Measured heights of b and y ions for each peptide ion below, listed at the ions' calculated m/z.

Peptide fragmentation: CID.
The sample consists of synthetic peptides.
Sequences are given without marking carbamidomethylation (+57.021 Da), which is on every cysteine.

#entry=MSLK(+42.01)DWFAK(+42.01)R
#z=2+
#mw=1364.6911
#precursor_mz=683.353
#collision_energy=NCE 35
m/z,INTENSITY,label
219.080,2,b(2)
332.164,4,b(3)
345.224,27,y(2)
416.262,58,y(3)
502.269,27,b(4)
517.775,15,y(7)²⁺
563.330,62,y(4)
574.317,57,y(8)²⁺
596.297,2,b(9)²⁺
617.296,40,b(5)
749.409,52,y(5)
803.376,19,b(6)
864.436,100,y(6)
950.444,25,b(7)
1021.481,17,b(8)
1034.542,35,y(7)
1147.626,7,y(8)
1191.587,17,b(9)
1234.658,3,y(9)

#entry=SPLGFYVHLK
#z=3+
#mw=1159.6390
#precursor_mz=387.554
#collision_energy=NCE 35
m/z,INTENSITY,label
147.113,8,y(1)
185.092,24,b(2)
199.132,5,y(3)²⁺
248.666,2,y(4)²⁺
260.197,12,y(2)
298.176,19,b(3)
330.197,7,y(5)²⁺
355.198,5,b(4)
397.256,10,y(3)
403.732,17,y(6)²⁺
432.242,95,y(7)²⁺
451.232,7,b(8)²⁺
488.784,100,y(8)²⁺
496.324,14,y(4)
502.266,8,b(5)
537.311,22,y(9)²⁺
659.388,12,y(5)
665.329,10,b(6)
806.456,2,y(6)
863.477,3,y(7)

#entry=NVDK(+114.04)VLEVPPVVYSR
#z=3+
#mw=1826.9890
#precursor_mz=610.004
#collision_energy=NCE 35
m/z,INTENSITY,label
214.119,2,b(2)
360.706,4,y(6)²⁺
409.232,100,y(7)²⁺
425.214,2,y(3)
456.743,5,b(7)²⁺
458.766,6,y(8)²⁺
506.277,24,b(8)²⁺
523.287,1,y(9)²⁺
524.283,3,y(4)
554.803,6,b(9)²⁺
571.283,5,b(4)
579.830,1,y(10)²⁺
623.351,1,y(5)
652.864,1,b(11)²⁺
670.352,3,b(5)
702.398,1,b(12)²⁺
720.404,10,y(6)
783.436,2,b(6)
807.946,12,y(13)²⁺
817.457,32,y(7)
912.479,5,b(7)
916.525,1,y(8)
1011.547,22,b(8)

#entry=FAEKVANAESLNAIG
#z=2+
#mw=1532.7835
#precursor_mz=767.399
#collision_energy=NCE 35
m/z,INTENSITY,label
348.155,2,b(3)
374.203,2,y(4)
476.250,5,b(4)
480.743,3,b(9)²⁺
487.287,1,y(5)
524.259,1,b(10)²⁺
574.320,5,y(6)
575.319,8,b(5)
580.801,2,b(11)²⁺
593.825,2,y(12)²⁺
637.822,7,b(12)²⁺
646.356,14,b(6)
658.346,5,y(13)²⁺
673.341,100,b(13)²⁺
693.865,3,y(14)²⁺
703.362,10,y(7)
729.883,92,b(14)²⁺
760.399,2,b(7)
774.399,1,y(8)
831.436,12,b(8)
888.442,6,y(9)
959.479,4,y(10)
960.479,21,b(9)
1047.510,5,b(10)
1058.548,2,y(11)
1160.595,11,b(11)
1274.638,5,b(12)
1345.675,6,b(13)

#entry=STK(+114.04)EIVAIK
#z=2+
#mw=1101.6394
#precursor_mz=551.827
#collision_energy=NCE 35
m/z,INTENSITY,label
189.087,4,b(2)
260.197,9,y(2)
331.234,31,y(3)
386.714,3,b(6)²⁺
430.302,20,y(4)
431.225,22,b(3)
457.787,100,y(7)²⁺
508.311,14,y(8)²⁺
543.386,47,y(5)
560.267,2,b(4)
672.429,39,y(6)
673.352,20,b(5)
772.420,24,b(6)
843.457,12,b(7)
914.567,15,y(7)
956.541,55,b(8)